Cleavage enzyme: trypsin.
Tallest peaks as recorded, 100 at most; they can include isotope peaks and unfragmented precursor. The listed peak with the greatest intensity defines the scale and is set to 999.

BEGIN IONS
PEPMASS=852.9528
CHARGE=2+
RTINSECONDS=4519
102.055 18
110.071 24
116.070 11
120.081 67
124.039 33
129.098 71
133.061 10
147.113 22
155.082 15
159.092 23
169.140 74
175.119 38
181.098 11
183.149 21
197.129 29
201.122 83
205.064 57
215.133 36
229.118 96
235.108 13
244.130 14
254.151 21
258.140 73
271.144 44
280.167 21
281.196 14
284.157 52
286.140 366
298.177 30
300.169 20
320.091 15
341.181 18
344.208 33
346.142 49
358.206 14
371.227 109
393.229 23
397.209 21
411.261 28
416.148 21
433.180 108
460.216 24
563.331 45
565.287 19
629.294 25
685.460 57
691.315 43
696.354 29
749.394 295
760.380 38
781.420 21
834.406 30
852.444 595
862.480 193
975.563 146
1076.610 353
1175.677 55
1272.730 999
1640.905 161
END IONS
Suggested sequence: DLGM(+15.99)PVTLIGEAVFAR (99%)
Calculated mass: 1703.8916 Da; Cleavages seen: 11 of 15; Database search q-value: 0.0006
Ions assigned:
102.06 → immonium E
120.08 → immonium F
175.12 → y1
197.13 → int. PV
201.12 → a2
205.06 → int. GM(+15.99)
229.12 → b2
280.17 → int. PVT-H2O
286.14 → b3
298.18 → int. PVT
393.23 → y3
411.26 → int. PVTL
433.18 → b4
563.33 → y5
629.29 → b6
749.39 → y7
862.48 → y8
975.56 → y9
1076.61 → y10
1175.68 → y11
1272.73 → y12